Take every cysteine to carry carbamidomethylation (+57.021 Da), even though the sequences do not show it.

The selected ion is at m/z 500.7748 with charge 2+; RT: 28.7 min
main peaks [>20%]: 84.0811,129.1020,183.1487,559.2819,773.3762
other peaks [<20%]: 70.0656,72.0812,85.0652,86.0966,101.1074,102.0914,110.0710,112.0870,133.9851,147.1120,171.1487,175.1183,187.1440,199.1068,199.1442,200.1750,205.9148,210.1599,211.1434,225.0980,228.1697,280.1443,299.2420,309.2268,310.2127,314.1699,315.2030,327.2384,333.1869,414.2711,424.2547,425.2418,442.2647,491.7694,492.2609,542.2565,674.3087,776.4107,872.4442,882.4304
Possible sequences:
1) KVVDPETGR - very strong, 99%
Modified residues: none
Error: +0.1 ppm
Matched intensity: 70%
Backbone bonds with an ion: 6 of 8
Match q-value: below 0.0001
Precursor neutral mass: 999.535 Da
Annotation:
y5: 559.2819
K-NH3 immonium: 84.0811
y7: 773.3762
y8: 872.4442
y6: 674.3087
b4: 442.2647
a1: 101.1074
b2: 228.1697
precursor-NH3(2+): 492.2609
y3: 333.1869
b2-NH3: 211.1434
b3: 327.2384
b2-H2O: 210.1599
V immonium: 72.0812
a2: 200.1750
b3-H2O: 309.2268
P immonium: 70.0656
y5(2+): 280.1443
y1: 175.1183
a3: 299.2420
b4-NH3: 425.2418
y5-NH3: 542.2565
b3-NH3: 310.2127
internal VV-CO: 171.1487
internal VV: 199.1442
a4: 414.2711
precursor-H2O(2+): 491.7694
internal VVD: 314.1699
b4-H2O: 424.2547
R-NH3 immonium: 112.0870

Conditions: Organisms in this study: Homo sapiens and Mus musculus. The sample was digested using trypsin. Data acquired on Q Exactive.